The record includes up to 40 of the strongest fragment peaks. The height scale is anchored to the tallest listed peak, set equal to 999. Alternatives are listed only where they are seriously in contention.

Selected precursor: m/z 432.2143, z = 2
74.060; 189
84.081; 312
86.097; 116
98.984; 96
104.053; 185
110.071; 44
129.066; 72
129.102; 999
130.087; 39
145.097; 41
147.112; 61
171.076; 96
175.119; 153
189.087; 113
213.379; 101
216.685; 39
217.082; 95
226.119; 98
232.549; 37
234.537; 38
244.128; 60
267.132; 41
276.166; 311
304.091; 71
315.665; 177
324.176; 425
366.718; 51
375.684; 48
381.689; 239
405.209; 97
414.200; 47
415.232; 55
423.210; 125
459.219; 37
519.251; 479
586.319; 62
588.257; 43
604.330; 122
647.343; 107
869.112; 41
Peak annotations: no assignments
Best candidate: unassigned

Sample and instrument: The sample comes from Maribacter sp. MAR_2009_72. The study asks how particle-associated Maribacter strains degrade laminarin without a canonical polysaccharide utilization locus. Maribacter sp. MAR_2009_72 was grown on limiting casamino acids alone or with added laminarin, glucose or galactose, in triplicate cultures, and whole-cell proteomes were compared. Sample details: strain: MAR_2009_72 (DSM 29384); material: cells; medium: HaHa_100V with 0.3 g/L casamino acids; treatment: galactose; dose: 2 g/L; time: harvest at OD600 0.25. Protease used: trypsin. MS2 spectra: HCD, acquired on Q Exactive HF.